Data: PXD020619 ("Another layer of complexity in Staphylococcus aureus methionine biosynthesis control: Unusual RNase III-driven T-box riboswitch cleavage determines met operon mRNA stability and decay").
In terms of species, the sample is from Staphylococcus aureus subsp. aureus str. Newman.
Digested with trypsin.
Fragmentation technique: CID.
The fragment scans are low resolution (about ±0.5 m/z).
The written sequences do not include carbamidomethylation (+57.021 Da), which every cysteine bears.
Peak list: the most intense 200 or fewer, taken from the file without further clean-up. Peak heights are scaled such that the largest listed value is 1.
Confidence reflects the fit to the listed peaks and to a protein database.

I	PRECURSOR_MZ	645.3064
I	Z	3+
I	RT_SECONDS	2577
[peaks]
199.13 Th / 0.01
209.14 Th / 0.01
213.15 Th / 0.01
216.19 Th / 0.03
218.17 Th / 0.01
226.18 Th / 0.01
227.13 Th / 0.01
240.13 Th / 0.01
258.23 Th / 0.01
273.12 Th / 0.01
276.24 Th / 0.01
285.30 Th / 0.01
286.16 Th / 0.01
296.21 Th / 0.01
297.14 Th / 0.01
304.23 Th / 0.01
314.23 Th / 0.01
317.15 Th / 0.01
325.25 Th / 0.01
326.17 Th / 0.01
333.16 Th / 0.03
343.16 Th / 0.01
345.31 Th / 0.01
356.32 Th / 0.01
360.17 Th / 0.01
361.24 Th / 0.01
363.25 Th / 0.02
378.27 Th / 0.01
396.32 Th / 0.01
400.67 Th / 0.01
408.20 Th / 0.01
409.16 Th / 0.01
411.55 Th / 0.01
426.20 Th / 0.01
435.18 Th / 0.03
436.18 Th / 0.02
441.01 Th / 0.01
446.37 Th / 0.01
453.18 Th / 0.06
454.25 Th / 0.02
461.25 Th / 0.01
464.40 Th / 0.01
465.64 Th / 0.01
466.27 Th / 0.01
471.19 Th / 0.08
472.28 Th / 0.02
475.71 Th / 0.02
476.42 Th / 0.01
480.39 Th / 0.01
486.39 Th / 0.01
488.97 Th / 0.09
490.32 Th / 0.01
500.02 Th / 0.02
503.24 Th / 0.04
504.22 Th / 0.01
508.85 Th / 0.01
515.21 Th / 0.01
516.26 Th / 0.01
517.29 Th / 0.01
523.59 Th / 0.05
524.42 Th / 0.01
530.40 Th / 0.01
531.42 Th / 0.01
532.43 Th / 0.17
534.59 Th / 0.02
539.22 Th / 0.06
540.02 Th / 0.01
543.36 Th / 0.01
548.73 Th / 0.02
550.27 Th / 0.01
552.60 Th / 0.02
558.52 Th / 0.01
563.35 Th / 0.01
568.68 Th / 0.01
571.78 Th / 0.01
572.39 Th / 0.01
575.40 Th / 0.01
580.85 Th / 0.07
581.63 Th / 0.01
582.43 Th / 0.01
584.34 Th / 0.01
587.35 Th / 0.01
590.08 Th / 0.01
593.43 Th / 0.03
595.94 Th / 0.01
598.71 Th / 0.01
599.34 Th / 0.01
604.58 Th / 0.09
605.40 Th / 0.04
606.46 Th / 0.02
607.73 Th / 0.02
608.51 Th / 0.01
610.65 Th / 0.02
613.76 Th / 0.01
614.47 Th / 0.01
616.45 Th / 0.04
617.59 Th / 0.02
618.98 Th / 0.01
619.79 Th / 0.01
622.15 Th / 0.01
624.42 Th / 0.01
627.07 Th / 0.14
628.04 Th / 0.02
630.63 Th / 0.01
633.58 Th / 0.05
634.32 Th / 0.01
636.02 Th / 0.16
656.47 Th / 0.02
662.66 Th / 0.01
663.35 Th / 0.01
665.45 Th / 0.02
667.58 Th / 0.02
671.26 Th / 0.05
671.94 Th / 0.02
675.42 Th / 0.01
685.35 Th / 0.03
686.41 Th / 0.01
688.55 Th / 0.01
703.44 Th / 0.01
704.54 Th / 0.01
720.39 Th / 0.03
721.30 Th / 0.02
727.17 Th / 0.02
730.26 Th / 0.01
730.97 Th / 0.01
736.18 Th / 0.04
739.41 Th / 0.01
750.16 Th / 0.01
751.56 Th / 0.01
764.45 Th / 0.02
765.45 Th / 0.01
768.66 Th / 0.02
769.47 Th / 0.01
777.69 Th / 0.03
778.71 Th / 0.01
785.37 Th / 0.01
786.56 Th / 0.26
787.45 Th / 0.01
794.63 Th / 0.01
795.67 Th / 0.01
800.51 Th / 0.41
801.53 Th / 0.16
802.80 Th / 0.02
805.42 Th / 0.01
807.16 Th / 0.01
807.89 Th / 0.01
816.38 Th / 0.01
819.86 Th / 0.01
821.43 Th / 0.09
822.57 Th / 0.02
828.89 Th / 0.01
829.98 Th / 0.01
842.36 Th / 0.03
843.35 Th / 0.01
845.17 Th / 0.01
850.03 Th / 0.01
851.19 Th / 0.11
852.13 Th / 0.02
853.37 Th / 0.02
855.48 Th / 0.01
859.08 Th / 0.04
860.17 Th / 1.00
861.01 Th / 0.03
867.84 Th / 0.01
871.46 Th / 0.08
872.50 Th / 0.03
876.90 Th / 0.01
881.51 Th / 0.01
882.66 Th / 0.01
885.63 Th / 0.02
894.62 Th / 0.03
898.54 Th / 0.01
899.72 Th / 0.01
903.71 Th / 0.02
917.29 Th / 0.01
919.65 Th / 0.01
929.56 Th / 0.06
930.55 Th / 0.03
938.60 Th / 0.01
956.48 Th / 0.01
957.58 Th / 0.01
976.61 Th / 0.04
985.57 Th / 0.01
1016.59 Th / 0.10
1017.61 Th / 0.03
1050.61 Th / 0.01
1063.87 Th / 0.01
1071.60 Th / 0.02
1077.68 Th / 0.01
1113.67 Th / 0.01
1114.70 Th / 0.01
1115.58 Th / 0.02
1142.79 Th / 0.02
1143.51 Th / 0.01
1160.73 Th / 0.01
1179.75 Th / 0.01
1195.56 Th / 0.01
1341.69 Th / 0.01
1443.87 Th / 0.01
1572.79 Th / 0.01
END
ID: SKFTEYDNKTDESIEK (0.99)
PTMs: none
Calculated monoisotopic mass: 1932.8953 Da
Error: +1.1 ppm
Intensity explained: 37%
Bond coverage: 9 of 15
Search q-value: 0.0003
Source protein: Uncharacterized protein (NWMN_1645, A0A0H3K8U0)
Position in protein: 91-106
Organism: Staphylococcus aureus
Measured neutral mass: 1932.897 Da
Order not fixed by the main ion series: Y6-D7, N8-K9, D11-E15
Assignments: 720.39 (y6), 821.43 (y7), 532.43 (y9++), 671.26 (y11++), 736.18 (y12++), 786.56 (y13++), 860.17 (y14++), 616.45 (y15+++), 216.19 (b2), 593.43 (b5), 871.46 (b7), 894.62 (b15++), 580.85 (y10-H2O++), 851.19 (y14-H2O++), 822.57 (y7 isotope), 872.50 (b7 isotope)